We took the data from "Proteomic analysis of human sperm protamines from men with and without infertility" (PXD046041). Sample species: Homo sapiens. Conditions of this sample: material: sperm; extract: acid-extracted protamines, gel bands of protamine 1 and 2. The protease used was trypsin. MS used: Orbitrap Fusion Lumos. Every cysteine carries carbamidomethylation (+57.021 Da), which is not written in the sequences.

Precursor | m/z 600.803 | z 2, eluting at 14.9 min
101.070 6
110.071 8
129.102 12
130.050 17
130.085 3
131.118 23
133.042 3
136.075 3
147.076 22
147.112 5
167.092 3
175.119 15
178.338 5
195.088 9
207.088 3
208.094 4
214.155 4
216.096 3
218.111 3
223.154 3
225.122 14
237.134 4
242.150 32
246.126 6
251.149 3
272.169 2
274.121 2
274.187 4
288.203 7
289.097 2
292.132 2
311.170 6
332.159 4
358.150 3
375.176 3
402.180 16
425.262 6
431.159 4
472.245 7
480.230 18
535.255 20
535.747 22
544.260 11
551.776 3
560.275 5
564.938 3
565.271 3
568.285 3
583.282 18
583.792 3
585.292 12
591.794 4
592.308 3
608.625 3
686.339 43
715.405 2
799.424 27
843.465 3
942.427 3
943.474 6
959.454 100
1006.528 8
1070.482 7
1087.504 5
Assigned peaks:
175.119: y1 +R
288.203: y2 +L
425.262: y3 +H
585.292: y4 +C
686.339: y5 +T
799.424: y6 +I
959.454: y7 +C
480.230: y7++
1087.504: y8 +Q
544.260: y8++
242.150: b2 +LQ
402.180: b3 +C
942.427: y7-NH3
1070.482: y8-NH3
535.255: y8-H2O++
535.747: y8-NH3++
225.122: b2-NH3
214.155: a2
591.794: p-H2O++
223.154: internal HL-CO
246.126: internal CI-CO
251.149: internal HL
274.121: internal CI
289.097: internal QC
101.070: imm. Q
110.071: imm. H
133.042: imm. C(cam)
Peptide candidates:
* LQCITCHLR - 0.99
Chemical formula: C49H85N17O14S2 | Calculated mass: 1199.5903 Da | Share of listed intensity explained: 65% | Protein: Prostate and testis expressed protein 3 (PATE3, B3GLJ2) | Position in protein: 21-29 | Species: Homo sapiens | Neutral mass: 1199.591 Da | Peptide ends: one end was not made by the enzyme